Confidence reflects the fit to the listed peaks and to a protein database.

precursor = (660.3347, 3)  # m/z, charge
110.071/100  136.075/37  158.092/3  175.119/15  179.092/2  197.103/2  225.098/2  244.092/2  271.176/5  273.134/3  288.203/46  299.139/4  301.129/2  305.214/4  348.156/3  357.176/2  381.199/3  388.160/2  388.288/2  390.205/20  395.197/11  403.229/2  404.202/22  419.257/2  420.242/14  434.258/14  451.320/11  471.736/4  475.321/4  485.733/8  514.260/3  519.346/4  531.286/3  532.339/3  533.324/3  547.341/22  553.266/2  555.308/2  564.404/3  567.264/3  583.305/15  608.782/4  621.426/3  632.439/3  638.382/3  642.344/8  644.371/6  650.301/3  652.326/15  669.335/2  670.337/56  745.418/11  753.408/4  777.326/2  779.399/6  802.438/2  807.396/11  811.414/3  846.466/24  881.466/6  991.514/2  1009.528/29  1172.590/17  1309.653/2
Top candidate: (tmtpro)-DYSHYYTTIQDLR
Match probability: 99%
Could also be: none in contention
Modifications: a TMTpro tag on the N-terminus
Monoisotopic mass: 1977.9757 Da
Matched intensity: 79%
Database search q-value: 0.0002
Protein match: Keratin, type I cytoskeletal 19 (KRT19, P08727)
Residues: 126-138
Protein's organism: Homo sapiens
Observed mass: 1977.982 Da
Residues whose order the peaks leave open: none
Assignments: immonium H = 110.071, immonium Y = 136.075, y1-NH3+ = 158.092, y1+ = 175.119, int. SH-CO = 197.103, int. SH = 225.098, int. QD = 244.092, y2-NH3+ = 271.176, int. HY-CO = 273.134, y2+ = 288.203, int. HY = 301.129, tag ion = 305.214, int. IQD = 357.176, int. YSH = 388.160, b4-H2O++ = 395.197, y3+ = 403.229, b4++ = 404.202, b1+ = 420.242, b5++ = 485.733, y4-NH3+ = 514.260, y4+ = 531.286, a2+ = 555.308, b6++ = 567.264, b2+ = 583.305, b7-H2O++ = 608.782, a3+ = 642.344, y5+ = 644.371, b3-H2O+ = 652.326, b3+ = 670.337, y6+ = 745.418, a4+ = 779.399, b4+ = 807.396, y7+ = 846.466, y8-H2O+ = 991.514, y8+ = 1009.528, y9+ = 1172.590, y10+ = 1309.653

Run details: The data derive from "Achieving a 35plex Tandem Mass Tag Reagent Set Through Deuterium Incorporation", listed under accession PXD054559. This one is from Homo sapiens. Sample conditions: material: cells. The protease used was trypsin. The fragmentation method was HCD.